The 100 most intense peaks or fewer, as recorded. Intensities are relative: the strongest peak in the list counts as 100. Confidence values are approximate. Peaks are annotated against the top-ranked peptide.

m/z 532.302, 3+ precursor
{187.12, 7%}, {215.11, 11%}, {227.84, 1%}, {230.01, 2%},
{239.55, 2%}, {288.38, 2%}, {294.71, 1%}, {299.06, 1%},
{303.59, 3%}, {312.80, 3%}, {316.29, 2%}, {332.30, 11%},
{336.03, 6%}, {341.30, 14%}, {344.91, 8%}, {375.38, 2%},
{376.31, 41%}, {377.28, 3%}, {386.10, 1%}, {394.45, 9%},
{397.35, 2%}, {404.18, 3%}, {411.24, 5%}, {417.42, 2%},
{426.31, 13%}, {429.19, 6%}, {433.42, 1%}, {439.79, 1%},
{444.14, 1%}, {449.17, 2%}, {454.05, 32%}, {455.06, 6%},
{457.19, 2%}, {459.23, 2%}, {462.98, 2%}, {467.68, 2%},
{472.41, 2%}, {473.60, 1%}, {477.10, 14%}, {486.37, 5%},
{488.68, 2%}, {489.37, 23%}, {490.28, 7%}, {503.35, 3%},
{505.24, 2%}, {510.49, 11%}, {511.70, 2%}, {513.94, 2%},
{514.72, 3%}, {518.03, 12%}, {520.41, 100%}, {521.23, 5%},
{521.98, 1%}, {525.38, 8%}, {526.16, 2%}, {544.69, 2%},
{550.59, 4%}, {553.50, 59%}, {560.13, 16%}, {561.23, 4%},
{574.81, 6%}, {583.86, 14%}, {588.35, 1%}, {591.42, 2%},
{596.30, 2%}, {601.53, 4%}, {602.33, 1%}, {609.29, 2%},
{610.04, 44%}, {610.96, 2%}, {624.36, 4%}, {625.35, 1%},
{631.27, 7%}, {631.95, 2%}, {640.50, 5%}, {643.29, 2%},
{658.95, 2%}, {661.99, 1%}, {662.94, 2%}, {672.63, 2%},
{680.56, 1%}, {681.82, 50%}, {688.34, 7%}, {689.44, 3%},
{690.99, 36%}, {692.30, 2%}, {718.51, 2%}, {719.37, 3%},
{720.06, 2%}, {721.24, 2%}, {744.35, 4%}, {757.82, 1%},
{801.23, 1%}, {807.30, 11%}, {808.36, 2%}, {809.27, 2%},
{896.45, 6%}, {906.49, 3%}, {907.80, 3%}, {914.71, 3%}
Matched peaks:
* 187.12 = a2
* 215.11 = b2
* 316.29 = b3
* 341.30 = y4^2
* 376.31 = y1
* 377.28 = y1+i
* 411.24 = b4-H2O
* 426.31 = y6^2
* 429.19 = b4
* 477.10 = y7^2 or y2
* 510.49 = b5-H2O
* 560.13 = b11^2
* 583.86 = y9^2
* 610.04 = b12^2
* 624.36 = y3
* 625.35 = y3+i
* 640.50 = y10^2
* 690.99 = y11^2
* 744.35 = b7
Rank 1: TLTIVDTGIGM[+15.9949]TK[+229.1629]
Conf.: 0.50
Other candidates: TLTLVDTGIGM[+15.9949]TK[+229.1629], probability 0.50
Precursor neutral mass: 1593.884 Da

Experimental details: Species in the dataset: Homo sapiens and Mus musculus. Sample details: material: sorted blood reticulocytes; method: TMT multiplexed, SPS-MS3 with FAIMS; fraction: BPRP fraction 02. Proteins were digested with trypsin. How were the ions fragmented? By CID. Expect fragment mass errors of up to 0.5 m/z.